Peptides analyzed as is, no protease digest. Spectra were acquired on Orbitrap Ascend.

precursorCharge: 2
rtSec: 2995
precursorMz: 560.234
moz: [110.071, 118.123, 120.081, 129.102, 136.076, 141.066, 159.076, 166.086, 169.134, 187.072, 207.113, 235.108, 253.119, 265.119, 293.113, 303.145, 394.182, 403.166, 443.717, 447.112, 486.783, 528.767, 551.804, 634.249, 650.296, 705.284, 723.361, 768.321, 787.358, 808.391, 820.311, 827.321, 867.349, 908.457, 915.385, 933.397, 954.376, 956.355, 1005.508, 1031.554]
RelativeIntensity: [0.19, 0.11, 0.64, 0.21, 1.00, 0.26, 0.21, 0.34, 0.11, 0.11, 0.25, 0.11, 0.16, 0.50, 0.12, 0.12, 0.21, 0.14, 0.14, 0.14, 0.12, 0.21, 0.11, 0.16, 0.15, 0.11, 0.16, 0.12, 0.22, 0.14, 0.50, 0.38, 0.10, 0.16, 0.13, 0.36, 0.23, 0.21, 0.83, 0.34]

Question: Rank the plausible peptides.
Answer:
- GEIDAHEDSF | near certain

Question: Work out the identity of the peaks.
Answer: 166.086 [y1]; 253.119 [y2]; 634.249 [y5]; 705.284 [y6]; 820.311 [y7]; 933.397 [y8]; 187.072 [b2]; 867.349 [b8]; 954.376 [b9]; 235.108 [y2-H2O]; 915.385 [y8-H2O]; 159.076 [a2]; 110.071 [imm(H)]; 120.081 [imm(F)]